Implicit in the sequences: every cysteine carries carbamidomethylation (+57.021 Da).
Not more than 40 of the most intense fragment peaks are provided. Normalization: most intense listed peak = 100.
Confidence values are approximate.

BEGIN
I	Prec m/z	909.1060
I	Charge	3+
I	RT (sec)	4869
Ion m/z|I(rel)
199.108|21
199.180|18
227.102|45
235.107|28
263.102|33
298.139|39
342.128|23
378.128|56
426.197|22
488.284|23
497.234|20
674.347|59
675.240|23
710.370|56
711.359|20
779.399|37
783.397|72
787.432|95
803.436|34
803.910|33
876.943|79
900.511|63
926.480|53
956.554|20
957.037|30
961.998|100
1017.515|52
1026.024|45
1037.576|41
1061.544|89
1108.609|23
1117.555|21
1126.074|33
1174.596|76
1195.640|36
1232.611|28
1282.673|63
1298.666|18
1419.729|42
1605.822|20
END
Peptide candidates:
- FDDPEAQAVFWHSSAHILGEALER	high
Molecular formula: C123H177N33O38; Error: +1.1 ppm; Bonds covered: 18 of 23; Order not shown by the fragments: F1-D2, G19-E20, A21-R24
Labelled peaks: int(PE-CO) 199.108 | int(PE) 227.102 | a2 235.107 | b2 263.102 | int(PEA) 298.139 | int(DPE) 342.128 | b3 378.128 | int(PEAQ) 426.197 | y4 488.284 | int(PEAQA) 497.234 | y6 674.347 | y13²⁺ 710.370 | y21³⁺ 783.397 | y7 787.432 | y15²⁺ 876.943 | y8 900.511 | y16²⁺ 926.480 | y17²⁺ 961.998 | y18-NH3²⁺ 1017.515 | y18²⁺ 1026.024 | y9 1037.576 | y19²⁺ 1061.544 | y10 1108.609 | y20-NH3²⁺ 1117.555 | y20²⁺ 1126.074 | y21²⁺ 1174.596 | y11 1195.640 | y12 1282.673 | y13 1419.729 | y14 1605.822

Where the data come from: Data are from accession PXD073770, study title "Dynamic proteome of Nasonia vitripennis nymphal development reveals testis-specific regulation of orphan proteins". Material from Nasonia vitripennis was analysed. The sample was digested using trypsin. Instrument of acquisition: Q Exactive HF.